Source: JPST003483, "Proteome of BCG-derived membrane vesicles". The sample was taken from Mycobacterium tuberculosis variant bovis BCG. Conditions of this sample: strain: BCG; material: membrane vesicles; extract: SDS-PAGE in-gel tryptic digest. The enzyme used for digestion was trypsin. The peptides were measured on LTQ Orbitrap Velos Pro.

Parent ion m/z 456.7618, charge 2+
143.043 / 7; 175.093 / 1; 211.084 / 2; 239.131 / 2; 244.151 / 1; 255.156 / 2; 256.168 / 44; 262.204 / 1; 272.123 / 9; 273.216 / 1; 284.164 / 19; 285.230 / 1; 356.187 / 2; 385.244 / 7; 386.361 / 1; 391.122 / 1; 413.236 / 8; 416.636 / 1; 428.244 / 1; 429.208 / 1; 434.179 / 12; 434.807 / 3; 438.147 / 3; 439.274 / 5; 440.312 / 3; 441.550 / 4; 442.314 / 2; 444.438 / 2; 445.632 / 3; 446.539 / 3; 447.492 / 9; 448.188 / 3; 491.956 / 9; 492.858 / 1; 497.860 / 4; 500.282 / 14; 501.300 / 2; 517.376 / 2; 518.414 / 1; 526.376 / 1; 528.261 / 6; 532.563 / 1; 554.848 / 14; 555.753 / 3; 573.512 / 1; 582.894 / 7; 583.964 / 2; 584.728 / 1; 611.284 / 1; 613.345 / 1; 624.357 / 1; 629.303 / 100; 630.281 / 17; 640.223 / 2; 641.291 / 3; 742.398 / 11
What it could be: {"[+57.0215]-LLEDLPR": "90%"}
Modifications: carbamidomethylation on the N-terminus | Chemical formula: C40H69N11O13 | Monoisotopic mass: 911.5076 Da | Precursor mass error: +1.5 ppm | Share of listed intensity explained: 39% | Backbone bonds with an ion: 4 of 6 | Species: Mycobacterium tuberculosis
Annotation:
385.244: y3 +LPR
500.282: y4 +D
629.303: y5 +E
742.398: y6 +L
413.236: b3 +[+57.0215]-LLE
528.261: b4 +D
611.284: y5-H2O